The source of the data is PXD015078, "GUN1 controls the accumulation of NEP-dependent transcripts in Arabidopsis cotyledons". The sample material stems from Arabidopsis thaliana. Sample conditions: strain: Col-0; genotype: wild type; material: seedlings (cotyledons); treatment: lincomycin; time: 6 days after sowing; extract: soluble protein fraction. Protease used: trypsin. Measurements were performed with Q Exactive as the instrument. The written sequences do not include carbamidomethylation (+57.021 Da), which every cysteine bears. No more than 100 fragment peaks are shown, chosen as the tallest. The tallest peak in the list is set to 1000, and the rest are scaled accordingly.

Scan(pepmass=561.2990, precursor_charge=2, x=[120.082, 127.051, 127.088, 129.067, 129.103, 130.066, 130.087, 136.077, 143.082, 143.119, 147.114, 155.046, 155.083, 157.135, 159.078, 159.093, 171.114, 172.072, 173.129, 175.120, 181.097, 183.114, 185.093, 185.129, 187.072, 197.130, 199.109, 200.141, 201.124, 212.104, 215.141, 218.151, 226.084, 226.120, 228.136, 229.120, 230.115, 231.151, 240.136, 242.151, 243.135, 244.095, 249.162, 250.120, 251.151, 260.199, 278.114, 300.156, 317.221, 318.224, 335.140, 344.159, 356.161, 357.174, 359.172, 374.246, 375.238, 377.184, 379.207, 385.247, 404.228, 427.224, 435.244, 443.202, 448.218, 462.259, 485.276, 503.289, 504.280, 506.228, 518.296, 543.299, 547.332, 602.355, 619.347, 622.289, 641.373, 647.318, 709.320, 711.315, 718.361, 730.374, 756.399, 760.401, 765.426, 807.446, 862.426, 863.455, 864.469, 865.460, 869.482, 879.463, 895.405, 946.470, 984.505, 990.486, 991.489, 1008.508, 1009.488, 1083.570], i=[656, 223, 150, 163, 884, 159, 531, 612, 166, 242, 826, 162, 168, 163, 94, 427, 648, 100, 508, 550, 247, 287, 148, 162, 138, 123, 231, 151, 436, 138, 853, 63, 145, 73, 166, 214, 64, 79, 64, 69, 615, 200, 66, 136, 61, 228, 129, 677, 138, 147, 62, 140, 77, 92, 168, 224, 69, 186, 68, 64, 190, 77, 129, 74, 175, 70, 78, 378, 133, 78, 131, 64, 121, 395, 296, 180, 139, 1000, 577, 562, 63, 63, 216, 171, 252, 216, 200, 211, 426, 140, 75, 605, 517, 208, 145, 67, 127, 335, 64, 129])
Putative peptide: IENYVENLK
Certainty: 99%
Precursor error: +6.2 ppm
Backbone bonds with an ion: 8 of 8
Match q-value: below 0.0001
Residues whose order the peaks leave open: none
Marked peaks:
147.114: y1
260.199: y2
374.246: y3
503.289: y4
602.355: y5
765.426: y6
879.463: y7
1008.508: y8
243.135: b2
357.174: b3
129.103: y1-H2O
130.087: y1-NH3
485.276: y4-H2O
862.426: y7-NH3
990.486: y8-H2O
991.489: y8-NH3
215.141: a2
377.184: internal-NYV
506.228: internal-ENYV
136.077: immonium Y